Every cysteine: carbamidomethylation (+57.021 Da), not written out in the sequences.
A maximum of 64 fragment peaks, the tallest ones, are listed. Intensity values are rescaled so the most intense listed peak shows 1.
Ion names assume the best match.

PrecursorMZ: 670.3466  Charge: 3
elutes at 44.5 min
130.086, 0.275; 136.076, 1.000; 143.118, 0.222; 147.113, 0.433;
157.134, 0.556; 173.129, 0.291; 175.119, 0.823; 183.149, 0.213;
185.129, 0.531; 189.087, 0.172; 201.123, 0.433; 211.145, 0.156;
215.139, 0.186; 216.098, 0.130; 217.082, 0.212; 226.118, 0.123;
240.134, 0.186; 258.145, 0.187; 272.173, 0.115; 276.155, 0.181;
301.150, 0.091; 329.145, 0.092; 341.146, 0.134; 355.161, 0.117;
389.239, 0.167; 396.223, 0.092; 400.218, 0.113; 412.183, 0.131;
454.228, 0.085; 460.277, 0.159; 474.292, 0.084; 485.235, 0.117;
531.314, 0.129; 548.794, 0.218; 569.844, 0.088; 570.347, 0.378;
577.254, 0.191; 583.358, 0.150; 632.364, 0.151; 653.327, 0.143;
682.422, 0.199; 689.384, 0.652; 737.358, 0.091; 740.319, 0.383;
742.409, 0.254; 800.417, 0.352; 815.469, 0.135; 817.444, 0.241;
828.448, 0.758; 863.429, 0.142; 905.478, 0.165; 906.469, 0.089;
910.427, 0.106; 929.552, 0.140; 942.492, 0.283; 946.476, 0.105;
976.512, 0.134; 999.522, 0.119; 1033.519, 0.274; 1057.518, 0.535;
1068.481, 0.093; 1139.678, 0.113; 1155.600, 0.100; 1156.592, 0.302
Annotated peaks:
mz,ion
136.08,imm Y
689.38,y7
201.12,b2
147.11,y1
800.42,y8-NH3
173.13,a2
130.09,y1-NH3
1033.52,y10
742.41,b7
817.44,y8
258.15,y2-H2O
276.16,y2
389.24,y3
905.48,b8
460.28,y4
632.36,y6
976.51,b9
531.31,y5
400.22,y8-H2O++
946.48,y9
301.15,internal-GTAA
Call: ISQKGLDYASQ(+0.98)QGTAALQ(+0.98)K
Conf.: high
Molecular formula: C86H141N23O32
Theoretical neutral mass: 2008.0113 Da
Bonds covered: 13 of 18
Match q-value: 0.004
Protein match: Bactericidal permeability-increasing protein (BPI, P17213)
Species: Homo sapiens
Measured neutral mass: 2008.018 Da
Order not shown by the fragments: I1-S2, Q3-D7

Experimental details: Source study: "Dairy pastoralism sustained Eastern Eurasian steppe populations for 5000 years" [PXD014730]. Organism(s): Homo sapiens. Experimental condition: material: dental calculus; extract: demineralized, SP3 protein extraction. Digestion protease: trypsin. These spectra were measured on Q Exactive.